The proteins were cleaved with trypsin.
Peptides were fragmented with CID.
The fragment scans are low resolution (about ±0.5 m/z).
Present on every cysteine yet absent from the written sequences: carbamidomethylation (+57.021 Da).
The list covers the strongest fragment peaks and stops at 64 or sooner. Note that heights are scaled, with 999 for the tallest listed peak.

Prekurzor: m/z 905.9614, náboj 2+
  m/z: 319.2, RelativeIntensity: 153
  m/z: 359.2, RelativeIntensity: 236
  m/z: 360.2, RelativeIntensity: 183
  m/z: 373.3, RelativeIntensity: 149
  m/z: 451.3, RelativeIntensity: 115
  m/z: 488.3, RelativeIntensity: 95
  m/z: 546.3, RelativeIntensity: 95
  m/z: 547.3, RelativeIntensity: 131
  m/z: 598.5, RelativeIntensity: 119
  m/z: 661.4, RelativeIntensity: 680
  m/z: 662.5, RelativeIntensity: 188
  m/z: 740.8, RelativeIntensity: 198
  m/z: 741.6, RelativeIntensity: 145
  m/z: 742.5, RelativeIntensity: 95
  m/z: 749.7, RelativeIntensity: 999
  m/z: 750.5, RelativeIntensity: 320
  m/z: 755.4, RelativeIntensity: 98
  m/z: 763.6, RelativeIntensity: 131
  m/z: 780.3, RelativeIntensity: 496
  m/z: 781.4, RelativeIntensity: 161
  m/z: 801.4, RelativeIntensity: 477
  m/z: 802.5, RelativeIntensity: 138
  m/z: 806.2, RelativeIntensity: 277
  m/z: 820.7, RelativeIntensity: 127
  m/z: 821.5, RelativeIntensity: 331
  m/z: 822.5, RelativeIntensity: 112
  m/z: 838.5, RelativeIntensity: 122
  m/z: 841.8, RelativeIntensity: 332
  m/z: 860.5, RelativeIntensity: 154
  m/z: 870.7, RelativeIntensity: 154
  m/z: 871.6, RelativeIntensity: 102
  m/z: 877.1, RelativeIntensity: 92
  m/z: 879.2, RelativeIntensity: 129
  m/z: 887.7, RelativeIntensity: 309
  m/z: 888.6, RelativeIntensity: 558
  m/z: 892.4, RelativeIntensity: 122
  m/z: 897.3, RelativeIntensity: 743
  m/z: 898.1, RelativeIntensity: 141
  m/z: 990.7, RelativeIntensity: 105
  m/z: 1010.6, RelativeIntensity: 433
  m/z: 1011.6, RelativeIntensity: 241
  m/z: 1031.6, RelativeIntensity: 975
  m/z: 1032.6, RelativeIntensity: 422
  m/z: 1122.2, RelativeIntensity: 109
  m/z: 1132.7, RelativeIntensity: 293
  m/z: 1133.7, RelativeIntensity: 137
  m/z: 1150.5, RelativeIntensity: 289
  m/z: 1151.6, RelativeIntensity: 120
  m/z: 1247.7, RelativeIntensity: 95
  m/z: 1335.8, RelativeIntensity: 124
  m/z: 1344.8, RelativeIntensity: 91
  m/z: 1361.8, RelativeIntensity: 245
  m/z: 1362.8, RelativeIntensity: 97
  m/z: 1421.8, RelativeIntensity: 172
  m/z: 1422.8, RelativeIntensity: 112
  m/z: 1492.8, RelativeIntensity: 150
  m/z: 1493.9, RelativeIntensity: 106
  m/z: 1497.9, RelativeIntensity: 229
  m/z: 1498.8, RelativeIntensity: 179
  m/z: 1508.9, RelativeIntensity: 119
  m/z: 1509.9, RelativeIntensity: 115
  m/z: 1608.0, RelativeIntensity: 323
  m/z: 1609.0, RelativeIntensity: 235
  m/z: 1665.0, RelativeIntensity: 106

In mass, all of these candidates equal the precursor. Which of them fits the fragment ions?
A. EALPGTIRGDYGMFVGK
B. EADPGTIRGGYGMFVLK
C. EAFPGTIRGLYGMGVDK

Candidate A, EALPGTIRGDYGMFVGK. Counting the matched b and y ions gives 11 for A, 5 for B and 3 for C.

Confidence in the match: 0.99
Fragment matches:
749.7  y14(2+)
897.3  parent-18(2+)
801.4  y7
1010.6  b10
841.8  y16(2+)
821.5  b8-17
1608.0  b15
806.2  y15(2+)
1361.8  b13
1011.6  b10+i
1609.0  b15+i
1497.9  y14
1498.8  y14+i
802.5  y7+i
838.5  b8
1508.9  b14
1509.9  b14+i
822.5  b8-17+i
1665.0  b16 or y16-17
1362.8  b13+i
1344.8  b13-17